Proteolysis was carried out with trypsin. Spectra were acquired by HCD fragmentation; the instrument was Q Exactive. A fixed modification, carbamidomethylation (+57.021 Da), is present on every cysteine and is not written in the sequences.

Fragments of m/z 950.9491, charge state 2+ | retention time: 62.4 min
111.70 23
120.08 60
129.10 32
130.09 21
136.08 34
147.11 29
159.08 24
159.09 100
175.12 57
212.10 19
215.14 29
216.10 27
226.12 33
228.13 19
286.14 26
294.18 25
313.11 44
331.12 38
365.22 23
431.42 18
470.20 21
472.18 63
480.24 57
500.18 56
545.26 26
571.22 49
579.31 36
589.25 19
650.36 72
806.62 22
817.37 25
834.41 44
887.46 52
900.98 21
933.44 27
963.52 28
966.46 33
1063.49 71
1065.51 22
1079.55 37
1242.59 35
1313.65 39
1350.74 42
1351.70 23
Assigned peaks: 159.09 is imm. W; 650.36 is y6; 120.08 is imm. F; 480.24 is y4; 500.18 is b4-NH3; 571.22 is b5-NH3; 313.11 is b3-H2O; 834.41 is y7-H2O; 1313.65 is y11; 331.12 is b3; 1079.55 is y9; 579.31 is y5; 1242.59 is y10; 136.08 is imm. Y; 966.46 is y8; 129.10 is y1-H2O; 147.11 is y1; 216.10 is b2; 286.14 is int. AVD; 294.18 is y2; 365.22 is y3; 130.09 is y1-NH3; 228.13 is int. LN
Suggested sequence: QSDWAAYLNW(ox)AVDAFK
Posterior probability: 70%
Alternatives: something else, 30%
Measured neutral mass: 1899.884 Da